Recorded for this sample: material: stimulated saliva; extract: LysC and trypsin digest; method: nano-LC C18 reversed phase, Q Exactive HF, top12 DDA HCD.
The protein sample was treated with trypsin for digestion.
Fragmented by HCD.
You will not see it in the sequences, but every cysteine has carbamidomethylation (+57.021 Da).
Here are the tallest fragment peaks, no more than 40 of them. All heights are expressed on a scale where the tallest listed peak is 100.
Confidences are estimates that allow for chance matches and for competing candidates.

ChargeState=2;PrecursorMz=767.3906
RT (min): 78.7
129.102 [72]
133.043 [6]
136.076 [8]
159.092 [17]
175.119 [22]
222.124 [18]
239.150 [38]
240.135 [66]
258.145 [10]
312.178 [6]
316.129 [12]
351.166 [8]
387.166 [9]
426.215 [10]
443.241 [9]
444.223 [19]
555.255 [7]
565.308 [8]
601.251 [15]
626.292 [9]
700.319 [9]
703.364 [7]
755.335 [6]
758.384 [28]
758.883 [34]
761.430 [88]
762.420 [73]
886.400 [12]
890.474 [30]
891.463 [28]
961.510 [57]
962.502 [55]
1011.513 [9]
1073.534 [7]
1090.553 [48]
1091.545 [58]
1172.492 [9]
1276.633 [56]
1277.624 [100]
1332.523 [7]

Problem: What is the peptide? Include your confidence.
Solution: Q(deam)KWEAEPVYVQR
Chance of being right: 0.99

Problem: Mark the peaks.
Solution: {"136.076": "imm(Y)", "159.092": "imm(W)", "175.119": "y_1", "240.135": "b_2-H2O", "258.145": "b_2", "316.129": "int(WE)", "387.166": "int(WEA)", "426.215": "b_3-H2O", "444.223": "b_3", "555.255": "b_4-H2O", "565.308": "y_4", "626.292": "b_5-H2O", "755.335": "b_6-H2O", "758.384": "prec-H2O^2+", "758.883": "prec-NH3^2+", "761.430": "y_6", "890.474": "y_7", "961.510": "y_8", "1073.534": "y_9-NH3", "1090.553": "y_9", "1276.633": "y_10"}